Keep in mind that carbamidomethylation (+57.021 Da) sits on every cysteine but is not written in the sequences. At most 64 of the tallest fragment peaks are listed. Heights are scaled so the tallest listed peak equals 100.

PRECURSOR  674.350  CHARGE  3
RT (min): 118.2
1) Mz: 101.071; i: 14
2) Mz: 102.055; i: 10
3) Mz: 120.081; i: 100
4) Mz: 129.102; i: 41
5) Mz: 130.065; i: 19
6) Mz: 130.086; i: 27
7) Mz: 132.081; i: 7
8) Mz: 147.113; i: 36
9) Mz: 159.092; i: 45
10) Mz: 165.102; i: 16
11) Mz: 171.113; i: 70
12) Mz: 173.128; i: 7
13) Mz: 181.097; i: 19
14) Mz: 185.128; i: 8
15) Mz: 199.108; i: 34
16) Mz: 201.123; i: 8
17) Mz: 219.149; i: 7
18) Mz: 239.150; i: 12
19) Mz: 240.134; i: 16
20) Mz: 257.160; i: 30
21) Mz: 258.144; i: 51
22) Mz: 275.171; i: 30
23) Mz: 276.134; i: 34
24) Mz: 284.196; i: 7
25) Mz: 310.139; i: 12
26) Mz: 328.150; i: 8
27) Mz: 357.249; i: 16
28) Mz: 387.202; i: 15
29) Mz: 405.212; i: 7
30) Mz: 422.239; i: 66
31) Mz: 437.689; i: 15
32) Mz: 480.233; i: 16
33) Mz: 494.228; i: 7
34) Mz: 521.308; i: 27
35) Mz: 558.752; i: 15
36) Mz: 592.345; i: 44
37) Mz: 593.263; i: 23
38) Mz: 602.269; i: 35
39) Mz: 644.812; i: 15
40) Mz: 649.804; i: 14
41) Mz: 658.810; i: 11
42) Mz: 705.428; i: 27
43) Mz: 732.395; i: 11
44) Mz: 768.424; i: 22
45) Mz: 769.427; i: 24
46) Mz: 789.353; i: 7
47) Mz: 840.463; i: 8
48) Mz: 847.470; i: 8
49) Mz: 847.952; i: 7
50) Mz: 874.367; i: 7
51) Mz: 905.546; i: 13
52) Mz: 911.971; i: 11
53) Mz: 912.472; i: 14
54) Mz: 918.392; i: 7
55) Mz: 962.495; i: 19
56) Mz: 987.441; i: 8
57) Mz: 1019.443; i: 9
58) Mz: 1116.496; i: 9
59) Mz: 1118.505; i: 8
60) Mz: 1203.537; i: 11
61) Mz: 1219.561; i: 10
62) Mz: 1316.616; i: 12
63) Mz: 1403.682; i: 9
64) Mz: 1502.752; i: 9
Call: PTETERCIESLIAVFQK (firm)
Modified residues: only the fixed ones
Chemical formula: C88H145N23O29S
Theoretical neutral mass: 2020.0299 Da
Intensity explained: 74%
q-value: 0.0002
Observed mass: 2020.028 Da
Residues the ladder does not order: T4-C7
Ion assignments: {"y1 +K": 147.113, "y2 +Q": 275.171, "y3 +F": 422.239, "y4 +V": 521.308, "y5 +A": 592.345, "y6 +I": 705.428, "y8 +SL": 905.546, "y15²⁺": 911.971, "y16²⁺ +T": 962.495, "b2 +PT": 199.108, "b3 +E": 328.150, "b7": 874.367, "b7²⁺": 437.689, "b8²⁺ +I": 494.228, "b9 +E": 1116.496, "b9²⁺": 558.752, "b10 +S": 1203.537, "b10²⁺": 602.269, "b11 +L": 1316.616, "b11²⁺": 658.810, "y1-H2O": 129.102, "y1-NH3": 130.086, "y2-H2O": 257.160, "y2-NH3": 258.144, "y3-NH3": 405.212, "b2-H2O": 181.097, "b3-H2O": 310.139, "b10-H2O²⁺": 593.263, "b11-H2O²⁺": 649.804, "a2": 171.113, "internal SL-CO": 173.128, "internal IA": 185.128, "internal SL": 201.123, "internal FQ": 276.134, "internal IAV": 284.196, "immonium Q": 101.071, "immonium E": 102.055, "immonium F": 120.081, "y15²⁺ M+1": 912.472}

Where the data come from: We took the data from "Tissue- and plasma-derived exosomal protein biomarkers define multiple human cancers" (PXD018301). The study covers Homo sapiens and Mus musculus. Experimental condition: strain: Pan02 (pancreatic cancer cell line); material: exosomes from cell culture supernatant; extract: sequential ultracentrifugation, tryptic digest. The enzyme used for digestion was trypsin. Fragmentation used: HCD.